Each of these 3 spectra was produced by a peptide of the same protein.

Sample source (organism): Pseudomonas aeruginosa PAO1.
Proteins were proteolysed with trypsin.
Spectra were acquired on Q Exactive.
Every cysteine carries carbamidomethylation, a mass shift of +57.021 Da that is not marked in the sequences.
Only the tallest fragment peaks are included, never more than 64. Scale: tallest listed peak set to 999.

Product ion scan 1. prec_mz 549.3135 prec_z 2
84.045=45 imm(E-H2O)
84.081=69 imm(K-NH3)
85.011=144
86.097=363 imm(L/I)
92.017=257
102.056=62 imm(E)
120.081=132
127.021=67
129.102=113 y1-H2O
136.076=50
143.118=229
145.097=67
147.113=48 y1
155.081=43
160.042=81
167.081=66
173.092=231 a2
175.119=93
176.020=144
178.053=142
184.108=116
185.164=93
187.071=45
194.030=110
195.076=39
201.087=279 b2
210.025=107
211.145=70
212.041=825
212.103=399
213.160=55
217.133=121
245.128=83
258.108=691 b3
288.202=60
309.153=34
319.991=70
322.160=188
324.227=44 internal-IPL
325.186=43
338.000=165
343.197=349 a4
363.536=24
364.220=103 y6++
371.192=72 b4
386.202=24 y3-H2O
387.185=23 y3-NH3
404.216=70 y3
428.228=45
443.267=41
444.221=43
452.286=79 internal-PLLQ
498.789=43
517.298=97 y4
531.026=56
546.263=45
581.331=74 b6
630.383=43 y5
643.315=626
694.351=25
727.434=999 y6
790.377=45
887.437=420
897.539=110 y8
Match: AEGIPLLQEK 99%

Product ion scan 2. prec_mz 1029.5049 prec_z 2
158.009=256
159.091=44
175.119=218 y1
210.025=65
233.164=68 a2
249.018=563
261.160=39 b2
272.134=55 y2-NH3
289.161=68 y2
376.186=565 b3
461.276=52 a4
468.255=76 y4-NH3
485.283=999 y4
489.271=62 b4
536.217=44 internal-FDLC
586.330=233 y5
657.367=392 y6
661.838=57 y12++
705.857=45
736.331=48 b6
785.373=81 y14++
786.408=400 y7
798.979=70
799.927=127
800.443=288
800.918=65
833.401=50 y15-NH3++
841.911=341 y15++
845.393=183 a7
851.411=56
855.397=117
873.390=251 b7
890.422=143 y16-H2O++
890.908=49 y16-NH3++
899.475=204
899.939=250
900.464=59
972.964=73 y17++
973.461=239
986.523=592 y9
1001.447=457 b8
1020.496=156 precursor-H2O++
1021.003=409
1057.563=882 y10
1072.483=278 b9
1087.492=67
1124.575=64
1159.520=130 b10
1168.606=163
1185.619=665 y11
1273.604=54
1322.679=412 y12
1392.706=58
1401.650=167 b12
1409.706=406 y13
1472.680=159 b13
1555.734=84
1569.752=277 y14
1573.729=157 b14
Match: IFDLCSHQASLEATPVNR 99%

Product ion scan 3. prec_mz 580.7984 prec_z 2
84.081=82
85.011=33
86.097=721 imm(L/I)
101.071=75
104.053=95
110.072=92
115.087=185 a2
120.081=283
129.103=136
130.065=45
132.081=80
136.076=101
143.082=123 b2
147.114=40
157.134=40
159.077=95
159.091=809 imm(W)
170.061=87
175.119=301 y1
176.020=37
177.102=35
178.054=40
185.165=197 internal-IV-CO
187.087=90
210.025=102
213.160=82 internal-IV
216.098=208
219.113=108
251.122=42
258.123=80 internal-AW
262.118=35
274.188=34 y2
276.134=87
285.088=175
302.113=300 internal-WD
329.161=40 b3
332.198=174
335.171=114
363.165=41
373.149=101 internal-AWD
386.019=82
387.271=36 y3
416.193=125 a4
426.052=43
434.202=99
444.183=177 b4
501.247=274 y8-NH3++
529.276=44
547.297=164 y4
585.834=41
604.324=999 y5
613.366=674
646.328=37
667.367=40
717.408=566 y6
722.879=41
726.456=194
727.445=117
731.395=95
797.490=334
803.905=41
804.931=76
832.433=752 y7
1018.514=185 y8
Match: AAWDIGCIVR 99%

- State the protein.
  2-methylcitrate dehydratase (prpD, Q9I5E6).

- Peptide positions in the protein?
  AAWDIGCIVR (89-98), AEGIPLLQEK (444-453), IFDLCSHQASLEATPVNR (470-487).

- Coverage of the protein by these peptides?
  38 of 494 residues covered (8%).